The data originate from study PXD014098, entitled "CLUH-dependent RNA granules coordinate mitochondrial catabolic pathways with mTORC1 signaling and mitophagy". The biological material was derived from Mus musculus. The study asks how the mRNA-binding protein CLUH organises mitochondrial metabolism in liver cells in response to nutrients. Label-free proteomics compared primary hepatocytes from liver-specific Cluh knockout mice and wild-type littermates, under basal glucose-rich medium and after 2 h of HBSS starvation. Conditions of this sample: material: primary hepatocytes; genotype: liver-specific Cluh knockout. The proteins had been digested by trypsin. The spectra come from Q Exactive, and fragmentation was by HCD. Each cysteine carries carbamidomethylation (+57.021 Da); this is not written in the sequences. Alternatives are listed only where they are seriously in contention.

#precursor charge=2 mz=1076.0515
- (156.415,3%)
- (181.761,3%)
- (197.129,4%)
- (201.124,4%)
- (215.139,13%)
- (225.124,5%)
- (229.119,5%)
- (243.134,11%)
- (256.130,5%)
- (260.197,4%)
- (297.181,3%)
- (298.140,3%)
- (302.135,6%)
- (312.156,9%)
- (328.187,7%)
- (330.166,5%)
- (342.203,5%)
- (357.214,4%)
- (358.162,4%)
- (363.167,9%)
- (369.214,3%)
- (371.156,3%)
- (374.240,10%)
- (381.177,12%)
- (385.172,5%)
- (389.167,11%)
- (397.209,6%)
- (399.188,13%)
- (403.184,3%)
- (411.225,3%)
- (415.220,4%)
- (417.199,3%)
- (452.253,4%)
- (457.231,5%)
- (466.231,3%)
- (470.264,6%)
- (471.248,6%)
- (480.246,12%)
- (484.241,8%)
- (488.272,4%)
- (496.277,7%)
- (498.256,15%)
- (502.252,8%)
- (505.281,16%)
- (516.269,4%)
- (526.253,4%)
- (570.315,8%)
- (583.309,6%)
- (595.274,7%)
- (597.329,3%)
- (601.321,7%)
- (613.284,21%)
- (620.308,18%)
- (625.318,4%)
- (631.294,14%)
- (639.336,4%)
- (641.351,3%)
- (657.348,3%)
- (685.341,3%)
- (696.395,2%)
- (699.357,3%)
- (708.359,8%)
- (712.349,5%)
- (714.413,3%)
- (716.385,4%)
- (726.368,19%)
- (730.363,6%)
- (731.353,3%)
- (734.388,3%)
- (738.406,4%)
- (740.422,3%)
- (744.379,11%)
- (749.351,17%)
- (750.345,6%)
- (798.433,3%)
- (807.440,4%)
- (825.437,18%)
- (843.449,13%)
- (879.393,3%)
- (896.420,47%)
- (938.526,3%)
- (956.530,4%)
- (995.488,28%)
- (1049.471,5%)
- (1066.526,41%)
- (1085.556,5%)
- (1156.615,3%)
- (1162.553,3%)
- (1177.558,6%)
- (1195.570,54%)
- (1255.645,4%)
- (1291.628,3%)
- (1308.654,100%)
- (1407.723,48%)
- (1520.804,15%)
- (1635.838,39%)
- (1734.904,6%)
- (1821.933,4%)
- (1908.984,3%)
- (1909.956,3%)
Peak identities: 201.124 = internal LS, 215.139 = a2, 225.124 = b2-H2O, 229.119 = internal DL, 243.134 = b2, 260.197 = y2, 302.135 = internal SVD, 312.156 = b3-H2O, 328.187 = internal VDL, 330.166 = b3, 342.203 = internal VIE, 357.214 = y3-NH3, 374.240 = y3, 389.167 = internal SSVD, 399.188 = b4-H2O, 415.220 = internal SVDL, 417.199 = b4, 488.272 = a5, 498.256 = b5-H2O, 505.281 = y4, 516.269 = b5, 613.284 = b6-H2O, 620.308 = y5, 631.294 = b6, 716.385 = a7, 726.368 = b7-H2O, 744.379 = b7, 749.351 = y6, 825.437 = b8-H2O, 843.449 = b8, 879.393 = y7-NH3, 896.420 = y7, 938.526 = b9-H2O, 956.530 = b9, 995.488 = y8, 1066.526 = y9, 1156.615 = b11, 1177.558 = y10-H2O, 1195.570 = y10, 1291.628 = y11-NH3, 1308.654 = y11, 1407.723 = y12, 1520.804 = y13, 1635.838 = y14, 1734.904 = y15, 1821.933 = y16
First choice: ELSSVDLVIEAVFEDMNLK
Est. probability: 99%
PTMs: none
Chemical formula: C95H155N21O33S
Share of listed intensity explained: 73%
Bonds covered: 16 of 18
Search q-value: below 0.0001
Protein's organism: Mus musculus
Neutral mass: 2150.088 Da
Order not shown by the fragments: E1-L2, L18-K19